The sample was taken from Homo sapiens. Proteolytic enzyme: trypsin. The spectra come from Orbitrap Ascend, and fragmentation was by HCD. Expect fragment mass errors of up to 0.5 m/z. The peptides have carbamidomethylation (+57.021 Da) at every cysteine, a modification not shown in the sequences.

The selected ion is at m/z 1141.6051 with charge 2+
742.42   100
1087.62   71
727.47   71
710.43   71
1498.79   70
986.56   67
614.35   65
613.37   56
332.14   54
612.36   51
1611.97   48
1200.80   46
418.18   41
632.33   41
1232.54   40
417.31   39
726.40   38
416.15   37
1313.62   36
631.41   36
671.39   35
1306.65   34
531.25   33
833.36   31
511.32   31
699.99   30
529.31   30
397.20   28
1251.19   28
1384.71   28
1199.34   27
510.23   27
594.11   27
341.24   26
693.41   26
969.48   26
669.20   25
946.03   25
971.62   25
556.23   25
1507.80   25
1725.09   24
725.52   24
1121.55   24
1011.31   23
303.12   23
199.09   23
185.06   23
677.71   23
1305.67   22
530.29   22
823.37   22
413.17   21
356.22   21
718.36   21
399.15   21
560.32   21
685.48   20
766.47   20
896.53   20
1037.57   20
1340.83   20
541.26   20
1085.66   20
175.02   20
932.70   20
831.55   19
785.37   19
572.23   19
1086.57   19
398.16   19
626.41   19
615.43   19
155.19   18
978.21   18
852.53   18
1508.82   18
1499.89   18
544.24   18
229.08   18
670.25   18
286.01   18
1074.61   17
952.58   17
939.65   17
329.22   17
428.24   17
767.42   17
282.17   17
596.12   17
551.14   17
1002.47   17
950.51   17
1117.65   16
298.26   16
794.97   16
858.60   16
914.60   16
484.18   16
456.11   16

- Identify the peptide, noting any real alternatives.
  1. VGCLQLINALITPAEELDFR(+10) | 99%

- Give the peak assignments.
  1087.62,y9
1498.79,y13
986.56,y8
332.14,y2
1611.97,y14
1200.80,y10
1313.62,y11
671.39,b6
1384.71,y12
969.48,b9 or y8-NH3
1725.09,y15
185.06,y1
560.32,y4
766.47,b7-H2O
541.26,b5-NH3
1499.89,y13 M+1
952.58,b9-NH3

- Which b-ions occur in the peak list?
  b6.

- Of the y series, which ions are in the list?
  y1, y2, y4, y8, y9, y10, y11, y12, y13, y14 and y15.

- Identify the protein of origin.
  Protein diaphanous homolog 1 (DIAPH1, O60610), residues 312 to 331.